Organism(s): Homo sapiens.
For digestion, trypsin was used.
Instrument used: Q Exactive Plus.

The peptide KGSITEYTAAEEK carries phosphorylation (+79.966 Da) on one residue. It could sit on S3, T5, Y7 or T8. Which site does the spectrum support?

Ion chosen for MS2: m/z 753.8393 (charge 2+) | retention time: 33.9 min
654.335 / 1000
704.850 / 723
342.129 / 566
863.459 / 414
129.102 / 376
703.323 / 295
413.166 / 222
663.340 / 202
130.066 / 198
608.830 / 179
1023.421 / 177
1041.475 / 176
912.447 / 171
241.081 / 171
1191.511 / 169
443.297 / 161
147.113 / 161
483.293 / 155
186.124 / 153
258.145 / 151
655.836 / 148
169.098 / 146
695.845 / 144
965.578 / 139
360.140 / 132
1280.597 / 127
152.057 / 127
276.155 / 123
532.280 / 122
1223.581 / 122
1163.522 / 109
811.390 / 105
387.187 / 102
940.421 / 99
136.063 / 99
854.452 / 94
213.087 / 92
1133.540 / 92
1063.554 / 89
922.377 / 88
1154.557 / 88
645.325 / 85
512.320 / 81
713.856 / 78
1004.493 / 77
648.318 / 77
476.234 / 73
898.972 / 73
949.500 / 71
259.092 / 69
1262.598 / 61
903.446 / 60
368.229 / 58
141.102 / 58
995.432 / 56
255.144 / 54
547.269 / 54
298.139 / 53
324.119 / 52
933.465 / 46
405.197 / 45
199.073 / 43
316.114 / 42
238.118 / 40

The site turns out to be S3: KGS(ph)ITEYTAAEEK. The ion evidence from y9 at 1041.475 and y10 at 1154.557 matches a modified S3 and not a modification on T5. y7 at 811.390, y8 at 940.421 and y9 at 1041.475 can be matched with the modification on S3, but not with it on Y7. On the basis of y7 at 811.390, y8 at 940.421 and y9 at 1041.475, the site that fits is S3, not T8.

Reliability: 99%
Marked peaks: 129.102 y1-H2O, 147.113 y1, 169.098 b2-NH3, 186.124 b2, 255.144 b3-H3PO4, 258.145 y2-H2O, 276.155 y2, 368.229 b4-H3PO4, 387.187 y3-H2O, 405.197 y3, 476.234 y4, 547.269 y5, 648.318 y6, 704.850 p-H3PO4²⁺, 811.390 y7, 933.465 b9-H3PO4, 940.421 y8, 1041.475 y9, 1133.540 b11-H3PO4, 1154.557 y10, 1223.581 y11-H3PO4, 1262.598 b12-H3PO4, 1280.597 y12-H3PO4